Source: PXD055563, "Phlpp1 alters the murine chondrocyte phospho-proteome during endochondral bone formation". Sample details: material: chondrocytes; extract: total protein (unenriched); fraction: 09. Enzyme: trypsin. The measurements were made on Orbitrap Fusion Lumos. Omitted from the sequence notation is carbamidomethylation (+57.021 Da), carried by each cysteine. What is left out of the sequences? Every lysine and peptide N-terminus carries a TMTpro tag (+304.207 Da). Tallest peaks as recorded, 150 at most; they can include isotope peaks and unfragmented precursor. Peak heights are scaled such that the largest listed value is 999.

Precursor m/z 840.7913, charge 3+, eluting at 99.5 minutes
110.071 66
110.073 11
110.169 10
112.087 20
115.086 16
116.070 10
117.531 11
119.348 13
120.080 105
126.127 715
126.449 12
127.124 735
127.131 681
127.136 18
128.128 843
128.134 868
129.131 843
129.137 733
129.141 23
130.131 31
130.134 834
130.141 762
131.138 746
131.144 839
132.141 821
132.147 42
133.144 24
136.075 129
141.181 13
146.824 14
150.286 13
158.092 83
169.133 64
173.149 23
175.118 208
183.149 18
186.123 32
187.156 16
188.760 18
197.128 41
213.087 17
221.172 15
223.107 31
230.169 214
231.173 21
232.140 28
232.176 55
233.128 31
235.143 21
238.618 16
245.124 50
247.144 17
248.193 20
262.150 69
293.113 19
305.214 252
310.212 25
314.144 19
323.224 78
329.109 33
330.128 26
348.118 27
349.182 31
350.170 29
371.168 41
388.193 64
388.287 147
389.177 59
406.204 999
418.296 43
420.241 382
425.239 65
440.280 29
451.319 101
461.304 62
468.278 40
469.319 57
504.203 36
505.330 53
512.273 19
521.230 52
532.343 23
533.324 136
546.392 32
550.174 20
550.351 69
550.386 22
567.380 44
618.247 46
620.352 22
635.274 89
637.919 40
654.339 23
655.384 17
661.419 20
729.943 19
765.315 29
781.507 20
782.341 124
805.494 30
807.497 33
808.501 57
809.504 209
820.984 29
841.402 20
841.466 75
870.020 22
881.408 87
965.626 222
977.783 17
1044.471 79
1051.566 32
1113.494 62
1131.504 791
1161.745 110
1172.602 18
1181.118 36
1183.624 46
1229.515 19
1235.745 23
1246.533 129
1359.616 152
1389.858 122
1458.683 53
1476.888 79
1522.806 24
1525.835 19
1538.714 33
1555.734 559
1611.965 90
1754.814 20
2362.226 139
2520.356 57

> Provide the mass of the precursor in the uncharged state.
Evaluating 3 × (m/z − 1.00728) gives 2519.352 Da.

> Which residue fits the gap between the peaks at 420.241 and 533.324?
The spacing of 113.083 matches leucine or isoleucine (L/I), whose residue mass is 113.084.

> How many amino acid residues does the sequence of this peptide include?
Residues: 17.

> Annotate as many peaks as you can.
175.118 y1 +R, 262.150 y2 +S, 349.182 y3 +S, 406.204 y4 +G, 521.230 y5 +D, 635.274 y6 +N, 782.341 y7 +F, 881.408 y8 +V, 1044.471 y9 +Y, 1131.504 y10 +S, 1246.533 y11 +D, 1359.616 y12 +L, 1458.683 y13 +V, 1555.734 y14 +P, 420.241 b1 +D, 533.324 b2 +L, 965.626 b3 +K, 1161.745 b5 +PV, 637.919 b6++ +L, 1389.858 b7 +D, 1476.888 b8 +S, 870.020 b10++ +YV, 158.092 y1-NH3, 245.124 y2-NH3, 388.193 y4-H2O, 389.177 y4-NH3, 504.203 y5-NH3, 618.247 y6-NH3, 765.315 y7-NH3, 1113.494 y10-H2O, 1229.515 y11-NH3, 1538.714 y14-NH3, 729.943 b8-H2O++, 505.330 a2, 2520.356 p, 169.133 int(PV-CO), 197.128 int(PV), 247.144 int(VF), 310.212 int(PVL), 350.170 int(SYV), 425.239 int(PVLD), 512.273 int(PVLDS), 546.392 int(LK), 112.087 imm(R-NH3), 120.080 imm(F), 136.075 imm(Y), 305.214 intact tag, 126.127 reporter ion, 127.124 reporter ion, 127.131 reporter ion, 127.136 reporter ion, 128.128 reporter ion, 128.134 reporter ion, 129.131 reporter ion, 129.137 reporter ion, 129.141 reporter ion, 130.131 reporter ion, 130.134 reporter ion, 130.141 reporter ion, 131.138 reporter ion, 131.144 reporter ion, 132.141 reporter ion, 132.147 reporter ion, 133.144 reporter ion

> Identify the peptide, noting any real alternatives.
DLKPVLDSYVFNDGSSR [99%]

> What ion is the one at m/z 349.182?
Peak at m/z 349.182, assigned y3: the last 3 residues (SSR), charge 1+.

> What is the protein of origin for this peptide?
Tumor susceptibility gene 101 protein (Tsg101, Q61187), residues 34 to 50.

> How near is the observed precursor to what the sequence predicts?
The mass error is +0.1 ppm, as the calculated m/z is 840.7912.

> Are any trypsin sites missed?
No site was missed.